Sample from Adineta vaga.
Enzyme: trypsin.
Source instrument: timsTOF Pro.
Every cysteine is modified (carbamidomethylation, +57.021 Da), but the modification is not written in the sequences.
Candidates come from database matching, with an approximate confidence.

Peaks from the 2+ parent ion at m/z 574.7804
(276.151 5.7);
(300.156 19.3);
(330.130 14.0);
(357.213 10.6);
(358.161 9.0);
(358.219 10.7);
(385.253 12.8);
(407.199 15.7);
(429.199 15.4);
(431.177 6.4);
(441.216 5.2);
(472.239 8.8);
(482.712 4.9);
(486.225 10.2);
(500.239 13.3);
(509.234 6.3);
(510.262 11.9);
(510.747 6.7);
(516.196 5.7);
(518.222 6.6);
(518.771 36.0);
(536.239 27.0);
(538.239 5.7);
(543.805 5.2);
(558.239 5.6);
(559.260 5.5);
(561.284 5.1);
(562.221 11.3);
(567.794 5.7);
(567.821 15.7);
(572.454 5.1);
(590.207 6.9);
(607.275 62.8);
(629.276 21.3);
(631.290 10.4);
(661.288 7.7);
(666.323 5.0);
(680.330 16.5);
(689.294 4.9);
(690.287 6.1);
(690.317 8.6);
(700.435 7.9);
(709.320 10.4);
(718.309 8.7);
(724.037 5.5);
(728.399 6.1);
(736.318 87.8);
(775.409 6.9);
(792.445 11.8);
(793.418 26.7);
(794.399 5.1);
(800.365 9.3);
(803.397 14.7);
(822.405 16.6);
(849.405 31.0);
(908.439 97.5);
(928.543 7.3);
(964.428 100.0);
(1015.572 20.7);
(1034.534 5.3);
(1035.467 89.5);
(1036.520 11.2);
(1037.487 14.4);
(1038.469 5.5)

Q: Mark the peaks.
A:
276.151: y2
300.156: b3
330.130: internal-EAE
358.161: internal-DIE
407.199: y3
429.199: internal-ADIE
482.712: y8(2+)
509.234: y9-18(2+)
518.222: y4-18
536.239: y4
607.275: y5
718.309: y6-18
736.318: y6
849.405: y7
964.428: y8
1035.467: y9

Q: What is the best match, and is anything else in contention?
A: IADIEAEMEK
Confidence: firm

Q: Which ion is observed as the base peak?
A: Ion y8 is the peak at m/z 964.428: the last 8 residues (DIEAEMEK), charge 1+.

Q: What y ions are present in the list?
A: y2, y3, y4, y5, y6, y7, y8 and y9.

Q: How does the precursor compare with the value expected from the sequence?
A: +2.7 ppm, based on a calculated m/z of 574.7788.